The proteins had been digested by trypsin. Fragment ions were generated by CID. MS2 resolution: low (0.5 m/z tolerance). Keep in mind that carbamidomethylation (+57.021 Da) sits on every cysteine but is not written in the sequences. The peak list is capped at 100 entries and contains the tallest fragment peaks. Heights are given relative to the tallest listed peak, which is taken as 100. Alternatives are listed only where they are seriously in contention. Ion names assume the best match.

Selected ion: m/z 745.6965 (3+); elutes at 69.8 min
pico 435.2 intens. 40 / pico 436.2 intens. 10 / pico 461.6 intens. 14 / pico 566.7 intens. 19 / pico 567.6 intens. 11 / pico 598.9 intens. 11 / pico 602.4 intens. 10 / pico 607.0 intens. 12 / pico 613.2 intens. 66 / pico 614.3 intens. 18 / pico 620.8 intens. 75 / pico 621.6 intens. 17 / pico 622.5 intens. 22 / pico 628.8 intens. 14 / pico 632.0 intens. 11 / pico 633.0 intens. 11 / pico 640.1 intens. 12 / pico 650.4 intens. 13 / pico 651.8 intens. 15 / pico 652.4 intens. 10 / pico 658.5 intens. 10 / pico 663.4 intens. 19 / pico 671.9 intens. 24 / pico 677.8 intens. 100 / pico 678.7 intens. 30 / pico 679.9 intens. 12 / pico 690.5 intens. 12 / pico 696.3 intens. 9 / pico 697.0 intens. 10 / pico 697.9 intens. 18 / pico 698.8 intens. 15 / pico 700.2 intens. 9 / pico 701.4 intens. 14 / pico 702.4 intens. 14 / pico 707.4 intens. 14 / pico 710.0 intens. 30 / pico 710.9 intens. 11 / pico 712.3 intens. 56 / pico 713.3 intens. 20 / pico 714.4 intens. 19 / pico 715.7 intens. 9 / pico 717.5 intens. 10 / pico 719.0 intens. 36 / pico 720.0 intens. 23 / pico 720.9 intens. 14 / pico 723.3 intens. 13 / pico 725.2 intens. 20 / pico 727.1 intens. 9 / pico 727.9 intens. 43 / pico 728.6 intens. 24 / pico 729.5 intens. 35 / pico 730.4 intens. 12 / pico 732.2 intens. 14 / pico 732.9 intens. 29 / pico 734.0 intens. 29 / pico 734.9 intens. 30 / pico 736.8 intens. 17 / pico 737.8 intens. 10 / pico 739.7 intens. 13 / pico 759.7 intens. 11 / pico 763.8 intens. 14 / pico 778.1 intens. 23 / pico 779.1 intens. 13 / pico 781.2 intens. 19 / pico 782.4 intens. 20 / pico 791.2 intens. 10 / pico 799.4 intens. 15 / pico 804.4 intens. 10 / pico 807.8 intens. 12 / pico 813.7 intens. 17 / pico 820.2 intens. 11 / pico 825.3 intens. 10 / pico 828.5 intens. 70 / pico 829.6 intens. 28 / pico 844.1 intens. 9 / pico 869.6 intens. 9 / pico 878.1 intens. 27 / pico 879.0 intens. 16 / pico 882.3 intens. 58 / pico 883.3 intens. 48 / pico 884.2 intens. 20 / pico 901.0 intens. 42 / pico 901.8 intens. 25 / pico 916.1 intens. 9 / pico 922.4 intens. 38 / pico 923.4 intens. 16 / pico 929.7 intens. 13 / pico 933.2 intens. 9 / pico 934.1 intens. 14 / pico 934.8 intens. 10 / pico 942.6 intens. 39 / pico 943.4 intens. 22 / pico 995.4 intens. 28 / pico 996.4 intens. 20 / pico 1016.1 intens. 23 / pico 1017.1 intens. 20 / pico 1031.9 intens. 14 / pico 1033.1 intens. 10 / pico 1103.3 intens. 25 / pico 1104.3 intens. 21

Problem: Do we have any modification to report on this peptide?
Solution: No, there is none to report.

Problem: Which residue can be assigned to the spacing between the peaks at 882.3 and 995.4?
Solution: Observed 113.1, residue mass 113.1, matched to leucine or isoleucine (L/I).

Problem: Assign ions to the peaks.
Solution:
y3	435.2
y6	781.2
y7	882.3
y8	995.4
y9++	566.7
y11++	651.8
y14++	828.5
y16++	942.6
y17++	1016.1
b8	933.2
b10	1103.3
b11++	620.8
b13++	727.9
b14++	807.8
b16++	901.0
b12++ or y17+++	677.8
y3 isotope	436.2
y8 isotope	996.4
b10 isotope	1104.3

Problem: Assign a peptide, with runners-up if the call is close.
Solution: GFFEVTHDVAHLTCADFLR (firm, 99%)

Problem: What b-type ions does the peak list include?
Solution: b8, b10, b11, b13, b14 and b16.

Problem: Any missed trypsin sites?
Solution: No, none.

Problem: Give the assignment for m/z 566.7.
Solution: m/z 566.7 is identified as y9++, representing the last 9 residues (HLTCADFLR), charge 2+.